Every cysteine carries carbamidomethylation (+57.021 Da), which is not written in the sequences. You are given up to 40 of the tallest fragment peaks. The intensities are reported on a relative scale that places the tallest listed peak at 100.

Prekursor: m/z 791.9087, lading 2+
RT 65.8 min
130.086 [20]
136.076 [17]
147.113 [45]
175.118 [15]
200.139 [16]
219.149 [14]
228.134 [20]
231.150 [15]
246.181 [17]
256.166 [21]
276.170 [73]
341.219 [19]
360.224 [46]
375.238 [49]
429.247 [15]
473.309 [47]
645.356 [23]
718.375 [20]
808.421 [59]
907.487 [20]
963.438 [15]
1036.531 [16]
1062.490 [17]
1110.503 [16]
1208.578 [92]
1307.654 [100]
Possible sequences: {"FKVGDEVYGDINVK": "99%"}
PTMs: none; Calculated monoisotopic mass: 1581.8039 Da; Backbone bonds with an ion: 11 of 13; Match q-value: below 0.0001; Source protein: Enoyl reductase (ER) domain-containing protein (KK1_048339, A0A151QM47); Protein positions: 91-104; Protein's organism: Cajanus cajan
Explained peaks: {"y1": 147.113, "y2": 246.181, "y3": 360.224, "y4": 473.309, "y6": 645.356, "y7": 808.421, "y8": 907.487, "y9": 1036.531, "y11": 1208.578, "y12": 1307.654, "y13 2+": 718.375, "b2": 276.170, "b3": 375.238, "b10": 1110.503, "y1-NH3": 130.086, "IN-CO internal": 200.139, "IN internal": 228.134, "immonium Y": 136.076}

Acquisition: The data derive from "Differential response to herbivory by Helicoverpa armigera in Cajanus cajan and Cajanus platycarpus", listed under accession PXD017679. Origin (species): Cajanus cajan. Sample details: material: leaf. Proteins were subjected to digestion with trypsin. The data come from Q Exactive HF.